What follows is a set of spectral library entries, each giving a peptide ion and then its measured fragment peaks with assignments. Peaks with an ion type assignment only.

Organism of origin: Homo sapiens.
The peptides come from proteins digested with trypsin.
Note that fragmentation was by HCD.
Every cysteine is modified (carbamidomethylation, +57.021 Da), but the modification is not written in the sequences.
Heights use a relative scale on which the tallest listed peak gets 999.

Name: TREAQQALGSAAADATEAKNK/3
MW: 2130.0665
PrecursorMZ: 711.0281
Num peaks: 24
129.102 999 y1-H2O
147.113 127 y1
171.113 87 int. LG
357.681 102 b6²⁺
384.689 226 b7-NH3²⁺
393.200 425 b7²⁺
449.741 121 b8²⁺
478.252 134 b9²⁺
509.762 103 y10²⁺
512.762 296 b10-H2O²⁺
521.768 202 b10²⁺
548.280 249 b11-H2O²⁺
619.814 87 b13-NH3²⁺
705.357 297 precursor-NH3³⁺
714.353 398 b6
757.391 101 a7
761.409 236 y7
785.392 690 b7
876.443 545 y8
898.467 342 b8
947.476 483 y9
1018.512 410 y10
1089.552 208 y11
1233.609 400 y13
Chance of being right: 99%